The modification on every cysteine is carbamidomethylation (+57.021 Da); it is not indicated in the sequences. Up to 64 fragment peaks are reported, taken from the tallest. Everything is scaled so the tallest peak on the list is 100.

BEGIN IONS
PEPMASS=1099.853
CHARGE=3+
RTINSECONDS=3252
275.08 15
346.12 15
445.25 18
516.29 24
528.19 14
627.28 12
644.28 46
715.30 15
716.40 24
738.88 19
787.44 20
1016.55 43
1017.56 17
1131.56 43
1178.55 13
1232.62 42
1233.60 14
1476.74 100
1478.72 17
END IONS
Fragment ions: y15 (1476.74), b7 (644.28), y12 (1131.56), y11 (1016.55), y13 (1232.62), y7 (716.40), y5 (516.29), y8 (787.44), y15^2 (738.88), y4 (445.25), b2 (275.08), b3 (346.12), b6-17 (528.19)
Rank 1: NCAAAGVPTTQTFNGTTEPFTN(deam)GTAASIAGVNR
Certainty: fairly confident, 90%
PTMs: deamidation on N22
Elemental formula: C138H217N41O51S
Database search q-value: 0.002
Residues the ladder does not order: N1-C2, A4-V7, P8-E18, P19-F20, G23-A25, S27-I28, G30-R33

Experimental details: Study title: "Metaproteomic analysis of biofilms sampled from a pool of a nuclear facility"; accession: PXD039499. Proteolytic enzyme: trypsin. What were the spectra measured on? Q Exactive HF.